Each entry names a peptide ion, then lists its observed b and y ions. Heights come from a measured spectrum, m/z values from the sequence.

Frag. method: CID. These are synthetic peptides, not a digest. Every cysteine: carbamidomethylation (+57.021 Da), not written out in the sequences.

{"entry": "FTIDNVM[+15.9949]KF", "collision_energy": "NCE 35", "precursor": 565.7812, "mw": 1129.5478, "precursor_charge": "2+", "peaks": [
  {"mz": 166.086, "intensity": 5, "assignment": "y1"},
  {"mz": 249.123, "intensity": 37, "assignment": "b2"},
  {"mz": 294.181, "intensity": 31, "assignment": "y2"},
  {"mz": 362.207, "intensity": 3, "assignment": "b3"},
  {"mz": 385.181, "intensity": 1, "assignment": "y6++"},
  {"mz": 441.217, "intensity": 48, "assignment": "y3"},
  {"mz": 441.723, "intensity": 48, "assignment": "y7++"},
  {"mz": 477.234, "intensity": 15, "assignment": "b4"},
  {"mz": 483.242, "intensity": 26, "assignment": "b8++"},
  {"mz": 492.247, "intensity": 12, "assignment": "y8++"},
  {"mz": 540.285, "intensity": 11, "assignment": "y4"},
  {"mz": 591.277, "intensity": 4, "assignment": "b5"},
  {"mz": 654.328, "intensity": 26, "assignment": "y5"},
  {"mz": 690.346, "intensity": 9, "assignment": "b6"},
  {"mz": 769.355, "intensity": 61, "assignment": "y6"},
  {"mz": 837.381, "intensity": 30, "assignment": "b7"},
  {"mz": 882.439, "intensity": 100, "assignment": "y7"},
  {"mz": 965.476, "intensity": 19, "assignment": "b8"},
  {"mz": 983.487, "intensity": 10, "assignment": "y8"}
]}

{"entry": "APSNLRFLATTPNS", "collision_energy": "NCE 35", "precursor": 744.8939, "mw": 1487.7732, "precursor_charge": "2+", "peaks": [
  {"mz": 220.093, "intensity": 1, "assignment": "y2"},
  {"mz": 256.129, "intensity": 1, "assignment": "b3"},
  {"mz": 317.146, "intensity": 51, "assignment": "y3"},
  {"mz": 370.172, "intensity": 1, "assignment": "b4"},
  {"mz": 418.193, "intensity": 26, "assignment": "y4"},
  {"mz": 450.259, "intensity": 1, "assignment": "b8++"},
  {"mz": 483.256, "intensity": 4, "assignment": "b5"},
  {"mz": 503.769, "intensity": 1, "assignment": "y9++"},
  {"mz": 519.241, "intensity": 5, "assignment": "y5"},
  {"mz": 536.301, "intensity": 1, "assignment": "b10++"},
  {"mz": 560.311, "intensity": 1, "assignment": "y10++"},
  {"mz": 586.825, "intensity": 3, "assignment": "b11++"},
  {"mz": 590.278, "intensity": 14, "assignment": "y6"},
  {"mz": 617.333, "intensity": 1, "assignment": "y11++"},
  {"mz": 635.351, "intensity": 2, "assignment": "b12++"},
  {"mz": 639.357, "intensity": 6, "assignment": "b6"},
  {"mz": 660.849, "intensity": 1, "assignment": "y12++"},
  {"mz": 692.373, "intensity": 15, "assignment": "b13++"},
  {"mz": 703.362, "intensity": 3, "assignment": "y7"},
  {"mz": 709.375, "intensity": 3, "assignment": "y13++"},
  {"mz": 786.426, "intensity": 5, "assignment": "b7"},
  {"mz": 850.430, "intensity": 3, "assignment": "y8"},
  {"mz": 899.510, "intensity": 44, "assignment": "b8"},
  {"mz": 970.547, "intensity": 38, "assignment": "b9"},
  {"mz": 1006.532, "intensity": 5, "assignment": "y9"},
  {"mz": 1071.595, "intensity": 49, "assignment": "b10"},
  {"mz": 1119.616, "intensity": 1, "assignment": "y10"},
  {"mz": 1172.642, "intensity": 100, "assignment": "b11"},
  {"mz": 1233.659, "intensity": 1, "assignment": "y11"},
  {"mz": 1269.695, "intensity": 1, "assignment": "b12"},
  {"mz": 1320.691, "intensity": 1, "assignment": "y12"}
]}

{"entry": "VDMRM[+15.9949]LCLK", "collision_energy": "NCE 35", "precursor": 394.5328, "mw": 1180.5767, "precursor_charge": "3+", "peaks": [
  {"mz": 147.113, "intensity": 1, "assignment": "y1"},
  {"mz": 210.617, "intensity": 1, "assignment": "y3++"},
  {"mz": 215.103, "intensity": 11, "assignment": "b2"},
  {"mz": 251.626, "intensity": 1, "assignment": "b4++"},
  {"mz": 260.197, "intensity": 3, "assignment": "y2"},
  {"mz": 267.159, "intensity": 1, "assignment": "y4++"},
  {"mz": 325.143, "intensity": 1, "assignment": "b5++"},
  {"mz": 340.677, "intensity": 1, "assignment": "y5++"},
  {"mz": 346.143, "intensity": 1, "assignment": "b3"},
  {"mz": 381.685, "intensity": 1, "assignment": "b6++"},
  {"mz": 418.728, "intensity": 5, "assignment": "y6++"},
  {"mz": 420.228, "intensity": 2, "assignment": "y3"},
  {"mz": 461.701, "intensity": 1, "assignment": "b7++"},
  {"mz": 484.248, "intensity": 72, "assignment": "y7++"},
  {"mz": 502.244, "intensity": 1, "assignment": "b4"},
  {"mz": 518.243, "intensity": 1, "assignment": "b8++"},
  {"mz": 533.312, "intensity": 4, "assignment": "y4"},
  {"mz": 541.761, "intensity": 100, "assignment": "y8++"},
  {"mz": 649.280, "intensity": 1, "assignment": "b5"},
  {"mz": 680.347, "intensity": 1, "assignment": "y5"},
  {"mz": 922.394, "intensity": 1, "assignment": "b7"}
]}

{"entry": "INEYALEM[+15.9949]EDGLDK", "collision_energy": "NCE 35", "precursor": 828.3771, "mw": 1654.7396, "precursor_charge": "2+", "peaks": [
  {"mz": 228.134, "intensity": 1, "assignment": "b2"},
  {"mz": 262.140, "intensity": 7, "assignment": "y2"},
  {"mz": 357.177, "intensity": 16, "assignment": "b3"},
  {"mz": 375.224, "intensity": 3, "assignment": "y3"},
  {"mz": 412.179, "intensity": 1, "assignment": "y7++"},
  {"mz": 432.245, "intensity": 24, "assignment": "y4"},
  {"mz": 520.240, "intensity": 14, "assignment": "b4"},
  {"mz": 533.242, "intensity": 1, "assignment": "y9++"},
  {"mz": 547.272, "intensity": 21, "assignment": "y5"},
  {"mz": 568.761, "intensity": 1, "assignment": "y10++"},
  {"mz": 591.277, "intensity": 29, "assignment": "b5"},
  {"mz": 650.292, "intensity": 6, "assignment": "y11++"},
  {"mz": 676.315, "intensity": 27, "assignment": "y6"},
  {"mz": 704.361, "intensity": 28, "assignment": "b6"},
  {"mz": 714.814, "intensity": 12, "assignment": "y12++"},
  {"mz": 771.835, "intensity": 19, "assignment": "y13++"},
  {"mz": 823.350, "intensity": 1, "assignment": "y7"},
  {"mz": 833.404, "intensity": 1, "assignment": "b7"},
  {"mz": 952.393, "intensity": 100, "assignment": "y8"},
  {"mz": 980.439, "intensity": 9, "assignment": "b8"},
  {"mz": 1065.477, "intensity": 84, "assignment": "y9"},
  {"mz": 1109.482, "intensity": 7, "assignment": "b9"},
  {"mz": 1136.514, "intensity": 82, "assignment": "y10"},
  {"mz": 1224.509, "intensity": 15, "assignment": "b10"},
  {"mz": 1281.530, "intensity": 5, "assignment": "b11"},
  {"mz": 1299.577, "intensity": 36, "assignment": "y11"},
  {"mz": 1394.614, "intensity": 15, "assignment": "b12"},
  {"mz": 1428.620, "intensity": 17, "assignment": "y12"},
  {"mz": 1509.641, "intensity": 12, "assignment": "b13"},
  {"mz": 1542.663, "intensity": 1, "assignment": "y13"}
]}

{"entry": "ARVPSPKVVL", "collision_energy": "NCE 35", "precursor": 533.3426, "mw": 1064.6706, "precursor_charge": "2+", "peaks": [
  {"mz": 228.146, "intensity": 4, "assignment": "b2"},
  {"mz": 231.170, "intensity": 7, "assignment": "y2"},
  {"mz": 256.153, "intensity": 1, "assignment": "b5++"},
  {"mz": 278.197, "intensity": 1, "assignment": "y5++"},
  {"mz": 304.679, "intensity": 2, "assignment": "b6++"},
  {"mz": 327.214, "intensity": 14, "assignment": "b3"},
  {"mz": 330.239, "intensity": 2, "assignment": "y3"},
  {"mz": 368.727, "intensity": 12, "assignment": "b7++"},
  {"mz": 370.239, "intensity": 1, "assignment": "y7++"},
  {"mz": 418.261, "intensity": 100, "assignment": "b8++"},
  {"mz": 419.773, "intensity": 4, "assignment": "y8++"},
  {"mz": 424.267, "intensity": 10, "assignment": "b4"},
  {"mz": 458.334, "intensity": 12, "assignment": "y4"},
  {"mz": 467.795, "intensity": 83, "assignment": "b9++"},
  {"mz": 511.299, "intensity": 25, "assignment": "b5"},
  {"mz": 555.386, "intensity": 3, "assignment": "y5"},
  {"mz": 608.352, "intensity": 11, "assignment": "b6"},
  {"mz": 642.419, "intensity": 1, "assignment": "y6"},
  {"mz": 736.446, "intensity": 27, "assignment": "b7"},
  {"mz": 739.471, "intensity": 2, "assignment": "y7"},
  {"mz": 835.515, "intensity": 16, "assignment": "b8"},
  {"mz": 838.540, "intensity": 2, "assignment": "y8"},
  {"mz": 934.583, "intensity": 2, "assignment": "b9"}
]}

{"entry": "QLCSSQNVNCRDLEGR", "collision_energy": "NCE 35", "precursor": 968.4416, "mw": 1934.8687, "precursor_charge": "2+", "peaks": [
  {"mz": 361.183, "intensity": 5, "assignment": "y3"},
  {"mz": 402.181, "intensity": 2, "assignment": "b3"},
  {"mz": 474.267, "intensity": 80, "assignment": "y4"},
  {"mz": 489.213, "intensity": 2, "assignment": "b4"},
  {"mz": 510.238, "intensity": 1, "assignment": "y8++"},
  {"mz": 559.772, "intensity": 4, "assignment": "y9++"},
  {"mz": 576.245, "intensity": 1, "assignment": "b5"},
  {"mz": 589.294, "intensity": 20, "assignment": "y5"},
  {"mz": 674.298, "intensity": 2, "assignment": "b11++"},
  {"mz": 680.823, "intensity": 4, "assignment": "y11++"},
  {"mz": 704.303, "intensity": 1, "assignment": "b6"},
  {"mz": 724.339, "intensity": 10, "assignment": "y12++"},
  {"mz": 745.395, "intensity": 3, "assignment": "y6"},
  {"mz": 767.855, "intensity": 15, "assignment": "y13++"},
  {"mz": 788.354, "intensity": 4, "assignment": "b13++"},
  {"mz": 818.346, "intensity": 3, "assignment": "b7"},
  {"mz": 847.870, "intensity": 19, "assignment": "y14++"},
  {"mz": 881.386, "intensity": 9, "assignment": "b15++"},
  {"mz": 904.412, "intensity": 16, "assignment": "y15++"},
  {"mz": 905.426, "intensity": 17, "assignment": "y7"},
  {"mz": 917.415, "intensity": 2, "assignment": "b8"},
  {"mz": 1019.469, "intensity": 4, "assignment": "y8"},
  {"mz": 1031.458, "intensity": 2, "assignment": "b9"},
  {"mz": 1118.537, "intensity": 3, "assignment": "y9"},
  {"mz": 1191.488, "intensity": 1, "assignment": "b10"},
  {"mz": 1232.580, "intensity": 2, "assignment": "y10"},
  {"mz": 1347.589, "intensity": 12, "assignment": "b11"},
  {"mz": 1360.639, "intensity": 1, "assignment": "y11"},
  {"mz": 1447.671, "intensity": 2, "assignment": "y12"},
  {"mz": 1462.616, "intensity": 100, "assignment": "b12"},
  {"mz": 1534.703, "intensity": 1, "assignment": "y13"},
  {"mz": 1575.700, "intensity": 5, "assignment": "b13"},
  {"mz": 1694.733, "intensity": 1, "assignment": "y14"},
  {"mz": 1704.743, "intensity": 40, "assignment": "b14"},
  {"mz": 1761.764, "intensity": 9, "assignment": "b15"}
]}

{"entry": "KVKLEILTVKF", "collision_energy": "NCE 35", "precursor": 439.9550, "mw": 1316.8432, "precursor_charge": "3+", "peaks": [
  {"mz": 147.594, "intensity": 1, "assignment": "y2++"},
  {"mz": 166.086, "intensity": 32, "assignment": "y1"},
  {"mz": 228.171, "intensity": 16, "assignment": "b2"},
  {"mz": 294.181, "intensity": 26, "assignment": "y2"},
  {"mz": 304.194, "intensity": 8, "assignment": "y5++"},
  {"mz": 360.736, "intensity": 3, "assignment": "y6++"},
  {"mz": 393.250, "intensity": 21, "assignment": "y3"},
  {"mz": 425.258, "intensity": 2, "assignment": "y7++"},
  {"mz": 469.350, "intensity": 6, "assignment": "b4"},
  {"mz": 481.800, "intensity": 6, "assignment": "y8++"},
  {"mz": 494.297, "intensity": 100, "assignment": "y4"},
  {"mz": 576.889, "intensity": 31, "assignment": "b10++"},
  {"mz": 595.381, "intensity": 28, "assignment": "y10++"},
  {"mz": 598.392, "intensity": 16, "assignment": "b5"},
  {"mz": 607.381, "intensity": 59, "assignment": "y5"},
  {"mz": 711.476, "intensity": 25, "assignment": "b6"},
  {"mz": 720.465, "intensity": 9, "assignment": "y6"},
  {"mz": 824.560, "intensity": 5, "assignment": "b7"},
  {"mz": 849.508, "intensity": 1, "assignment": "y7"},
  {"mz": 925.608, "intensity": 5, "assignment": "b8"},
  {"mz": 962.592, "intensity": 4, "assignment": "y8"},
  {"mz": 1024.677, "intensity": 18, "assignment": "b9"},
  {"mz": 1090.687, "intensity": 1, "assignment": "y9"}
]}

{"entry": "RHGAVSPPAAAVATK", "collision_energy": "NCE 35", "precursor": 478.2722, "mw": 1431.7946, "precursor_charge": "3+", "peaks": [
  {"mz": 147.113, "intensity": 1, "assignment": "y1"},
  {"mz": 211.617, "intensity": 1, "assignment": "b4++"},
  {"mz": 245.155, "intensity": 1, "assignment": "y5++"},
  {"mz": 248.160, "intensity": 1, "assignment": "y2"},
  {"mz": 261.151, "intensity": 4, "assignment": "b5++"},
  {"mz": 294.167, "intensity": 1, "assignment": "b2"},
  {"mz": 304.667, "intensity": 13, "assignment": "b6++"},
  {"mz": 316.192, "intensity": 1, "assignment": "y7++"},
  {"mz": 319.198, "intensity": 1, "assignment": "y3"},
  {"mz": 351.189, "intensity": 1, "assignment": "b3"},
  {"mz": 353.193, "intensity": 10, "assignment": "b7++"},
  {"mz": 364.719, "intensity": 2, "assignment": "y8++"},
  {"mz": 401.720, "intensity": 2, "assignment": "b8++"},
  {"mz": 413.245, "intensity": 100, "assignment": "y9++"},
  {"mz": 418.266, "intensity": 1, "assignment": "y4"},
  {"mz": 422.226, "intensity": 3, "assignment": "b4"},
  {"mz": 437.238, "intensity": 4, "assignment": "b9++"},
  {"mz": 456.761, "intensity": 19, "assignment": "y10++"},
  {"mz": 472.757, "intensity": 6, "assignment": "b10++"},
  {"mz": 489.303, "intensity": 2, "assignment": "y5"},
  {"mz": 506.295, "intensity": 1, "assignment": "y11++"},
  {"mz": 508.275, "intensity": 1, "assignment": "b11++"},
  {"mz": 521.294, "intensity": 11, "assignment": "b5"},
  {"mz": 557.809, "intensity": 1, "assignment": "b12++"},
  {"mz": 560.340, "intensity": 3, "assignment": "y6"},
  {"mz": 570.325, "intensity": 1, "assignment": "y13++"},
  {"mz": 608.326, "intensity": 37, "assignment": "b6"},
  {"mz": 631.377, "intensity": 3, "assignment": "y7"},
  {"mz": 643.852, "intensity": 1, "assignment": "b14++"},
  {"mz": 705.379, "intensity": 1, "assignment": "b7"},
  {"mz": 728.430, "intensity": 20, "assignment": "y8"},
  {"mz": 802.432, "intensity": 1, "assignment": "b8"},
  {"mz": 825.483, "intensity": 8, "assignment": "y9"},
  {"mz": 873.469, "intensity": 1, "assignment": "b9"},
  {"mz": 912.515, "intensity": 2, "assignment": "y10"},
  {"mz": 1011.583, "intensity": 1, "assignment": "y11"},
  {"mz": 1015.543, "intensity": 1, "assignment": "b11"},
  {"mz": 1082.620, "intensity": 1, "assignment": "y12"}
]}

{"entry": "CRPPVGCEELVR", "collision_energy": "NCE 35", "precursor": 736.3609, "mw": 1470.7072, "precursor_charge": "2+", "peaks": [
  {"mz": 274.187, "intensity": 2, "assignment": "y2"},
  {"mz": 317.139, "intensity": 27, "assignment": "b2"},
  {"mz": 334.171, "intensity": 1, "assignment": "b6++"},
  {"mz": 387.271, "intensity": 16, "assignment": "y3"},
  {"mz": 403.197, "intensity": 2, "assignment": "y6++"},
  {"mz": 414.186, "intensity": 1, "assignment": "b7++"},
  {"mz": 414.192, "intensity": 1, "assignment": "b3"},
  {"mz": 478.707, "intensity": 3, "assignment": "b8++"},
  {"mz": 511.245, "intensity": 1, "assignment": "b4"},
  {"mz": 516.314, "intensity": 20, "assignment": "y4"},
  {"mz": 529.769, "intensity": 5, "assignment": "y9++"},
  {"mz": 543.229, "intensity": 10, "assignment": "b9++"},
  {"mz": 578.295, "intensity": 37, "assignment": "y10++"},
  {"mz": 599.771, "intensity": 16, "assignment": "b10++"},
  {"mz": 610.313, "intensity": 7, "assignment": "b5"},
  {"mz": 645.357, "intensity": 7, "assignment": "y5"},
  {"mz": 649.305, "intensity": 6, "assignment": "b11++"},
  {"mz": 656.346, "intensity": 4, "assignment": "y11++"},
  {"mz": 667.334, "intensity": 4, "assignment": "b6"},
  {"mz": 805.387, "intensity": 2, "assignment": "y6"},
  {"mz": 827.365, "intensity": 3, "assignment": "b7"},
  {"mz": 862.409, "intensity": 11, "assignment": "y7"},
  {"mz": 956.408, "intensity": 18, "assignment": "b8"},
  {"mz": 961.477, "intensity": 4, "assignment": "y8"},
  {"mz": 1058.530, "intensity": 9, "assignment": "y9"},
  {"mz": 1085.450, "intensity": 23, "assignment": "b9"},
  {"mz": 1155.583, "intensity": 100, "assignment": "y10"},
  {"mz": 1198.534, "intensity": 8, "assignment": "b10"},
  {"mz": 1297.603, "intensity": 19, "assignment": "b11"},
  {"mz": 1311.684, "intensity": 1, "assignment": "y11"}
]}

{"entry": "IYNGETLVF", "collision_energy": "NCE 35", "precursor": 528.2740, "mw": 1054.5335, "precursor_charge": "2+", "peaks": [
  {"mz": 166.086, "intensity": 71, "assignment": "y1"},
  {"mz": 265.155, "intensity": 35, "assignment": "y2"},
  {"mz": 277.155, "intensity": 71, "assignment": "b2"},
  {"mz": 378.239, "intensity": 3, "assignment": "y3"},
  {"mz": 391.198, "intensity": 35, "assignment": "b3"},
  {"mz": 448.219, "intensity": 8, "assignment": "b4"},
  {"mz": 479.286, "intensity": 11, "assignment": "y4"},
  {"mz": 577.262, "intensity": 2, "assignment": "b5"},
  {"mz": 608.329, "intensity": 3, "assignment": "y5"},
  {"mz": 665.350, "intensity": 8, "assignment": "y6"},
  {"mz": 678.309, "intensity": 12, "assignment": "b6"},
  {"mz": 779.393, "intensity": 30, "assignment": "y7"},
  {"mz": 791.393, "intensity": 10, "assignment": "b7"},
  {"mz": 890.462, "intensity": 100, "assignment": "b8"}
]}

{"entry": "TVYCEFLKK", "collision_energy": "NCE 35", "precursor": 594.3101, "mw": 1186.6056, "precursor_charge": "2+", "peaks": [
  {"mz": 201.123, "intensity": 7, "assignment": "b2"},
  {"mz": 275.208, "intensity": 4, "assignment": "y2"},
  {"mz": 364.187, "intensity": 2, "assignment": "b3"},
  {"mz": 388.292, "intensity": 2, "assignment": "y3"},
  {"mz": 412.720, "intensity": 1, "assignment": "y6++"},
  {"mz": 494.252, "intensity": 100, "assignment": "y7++"},
  {"mz": 521.257, "intensity": 1, "assignment": "b8++"},
  {"mz": 524.217, "intensity": 1, "assignment": "b4"},
  {"mz": 535.360, "intensity": 6, "assignment": "y4"},
  {"mz": 543.786, "intensity": 9, "assignment": "y8++"},
  {"mz": 653.260, "intensity": 1, "assignment": "b5"},
  {"mz": 664.403, "intensity": 8, "assignment": "y5"},
  {"mz": 800.328, "intensity": 2, "assignment": "b6"},
  {"mz": 824.433, "intensity": 19, "assignment": "y6"},
  {"mz": 913.412, "intensity": 4, "assignment": "b7"},
  {"mz": 987.497, "intensity": 71, "assignment": "y7"},
  {"mz": 1041.507, "intensity": 2, "assignment": "b8"},
  {"mz": 1086.565, "intensity": 1, "assignment": "y8"}
]}

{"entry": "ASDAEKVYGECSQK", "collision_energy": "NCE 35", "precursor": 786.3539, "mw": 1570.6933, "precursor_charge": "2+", "peaks": [
  {"mz": 274.103, "intensity": 3, "assignment": "b3"},
  {"mz": 275.171, "intensity": 1, "assignment": "y2"},
  {"mz": 345.140, "intensity": 3, "assignment": "b4"},
  {"mz": 351.177, "intensity": 1, "assignment": "b7++"},
  {"mz": 362.203, "intensity": 4, "assignment": "y3"},
  {"mz": 432.709, "intensity": 1, "assignment": "b8++"},
  {"mz": 436.184, "intensity": 1, "assignment": "y7++"},
  {"mz": 461.219, "intensity": 1, "assignment": "b9++"},
  {"mz": 474.183, "intensity": 14, "assignment": "b5"},
  {"mz": 522.234, "intensity": 19, "assignment": "y4"},
  {"mz": 525.741, "intensity": 1, "assignment": "b10++"},
  {"mz": 549.766, "intensity": 6, "assignment": "y9++"},
  {"mz": 602.278, "intensity": 8, "assignment": "b6"},
  {"mz": 605.756, "intensity": 4, "assignment": "b11++"},
  {"mz": 614.287, "intensity": 6, "assignment": "y10++"},
  {"mz": 649.806, "intensity": 34, "assignment": "y11++"},
  {"mz": 651.277, "intensity": 7, "assignment": "y5"},
  {"mz": 701.346, "intensity": 46, "assignment": "b7"},
  {"mz": 707.319, "intensity": 15, "assignment": "y12++"},
  {"mz": 708.298, "intensity": 57, "assignment": "y6"},
  {"mz": 713.301, "intensity": 2, "assignment": "b13++"},
  {"mz": 750.835, "intensity": 6, "assignment": "y13++"},
  {"mz": 864.410, "intensity": 31, "assignment": "b8"},
  {"mz": 871.361, "intensity": 100, "assignment": "y7"},
  {"mz": 921.431, "intensity": 4, "assignment": "b9"},
  {"mz": 970.430, "intensity": 61, "assignment": "y8"},
  {"mz": 1050.474, "intensity": 15, "assignment": "b10"},
  {"mz": 1098.525, "intensity": 29, "assignment": "y9"},
  {"mz": 1210.505, "intensity": 6, "assignment": "b11"},
  {"mz": 1227.567, "intensity": 7, "assignment": "y10"},
  {"mz": 1297.536, "intensity": 4, "assignment": "b12"},
  {"mz": 1298.604, "intensity": 3, "assignment": "y11"},
  {"mz": 1413.631, "intensity": 1, "assignment": "y12"},
  {"mz": 1425.595, "intensity": 7, "assignment": "b13"}
]}

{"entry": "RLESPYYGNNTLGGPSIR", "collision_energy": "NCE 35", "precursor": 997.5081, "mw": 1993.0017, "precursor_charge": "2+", "peaks": [
  {"mz": 288.203, "intensity": 2, "assignment": "y2"},
  {"mz": 375.235, "intensity": 1, "assignment": "y3"},
  {"mz": 399.235, "intensity": 41, "assignment": "b3"},
  {"mz": 472.288, "intensity": 12, "assignment": "y4"},
  {"mz": 486.267, "intensity": 20, "assignment": "b4"},
  {"mz": 529.309, "intensity": 9, "assignment": "y5"},
  {"mz": 540.759, "intensity": 2, "assignment": "b9++"},
  {"mz": 543.289, "intensity": 1, "assignment": "y11++"},
  {"mz": 583.320, "intensity": 4, "assignment": "b5"},
  {"mz": 586.331, "intensity": 17, "assignment": "y6"},
  {"mz": 648.304, "intensity": 5, "assignment": "b11++"},
  {"mz": 699.415, "intensity": 21, "assignment": "y7"},
  {"mz": 704.846, "intensity": 1, "assignment": "b12++"},
  {"mz": 706.352, "intensity": 1, "assignment": "y13++"},
  {"mz": 733.357, "intensity": 3, "assignment": "b13++"},
  {"mz": 746.383, "intensity": 25, "assignment": "b6"},
  {"mz": 754.878, "intensity": 7, "assignment": "y14++"},
  {"mz": 761.868, "intensity": 3, "assignment": "b14++"},
  {"mz": 798.394, "intensity": 3, "assignment": "y15++"},
  {"mz": 800.462, "intensity": 20, "assignment": "y8"},
  {"mz": 810.394, "intensity": 2, "assignment": "b15++"},
  {"mz": 853.910, "intensity": 3, "assignment": "b16++"},
  {"mz": 862.916, "intensity": 1, "assignment": "y16++"},
  {"mz": 909.446, "intensity": 32, "assignment": "b7"},
  {"mz": 910.452, "intensity": 16, "assignment": "b17++"},
  {"mz": 914.505, "intensity": 15, "assignment": "y9"},
  {"mz": 919.458, "intensity": 3, "assignment": "y17++"},
  {"mz": 1028.548, "intensity": 9, "assignment": "y10"},
  {"mz": 1080.511, "intensity": 20, "assignment": "b9"},
  {"mz": 1085.570, "intensity": 35, "assignment": "y11"},
  {"mz": 1194.554, "intensity": 19, "assignment": "b10"},
  {"mz": 1248.633, "intensity": 27, "assignment": "y12"},
  {"mz": 1295.601, "intensity": 22, "assignment": "b11"},
  {"mz": 1408.686, "intensity": 40, "assignment": "b12"},
  {"mz": 1411.696, "intensity": 7, "assignment": "y13"},
  {"mz": 1465.707, "intensity": 39, "assignment": "b13"},
  {"mz": 1508.749, "intensity": 58, "assignment": "y14"},
  {"mz": 1522.729, "intensity": 36, "assignment": "b14"},
  {"mz": 1595.781, "intensity": 100, "assignment": "y15"},
  {"mz": 1619.781, "intensity": 1, "assignment": "b15"},
  {"mz": 1706.813, "intensity": 13, "assignment": "b16"},
  {"mz": 1724.824, "intensity": 18, "assignment": "y16"},
  {"mz": 1819.897, "intensity": 27, "assignment": "b17"},
  {"mz": 1837.908, "intensity": 23, "assignment": "y17"}
]}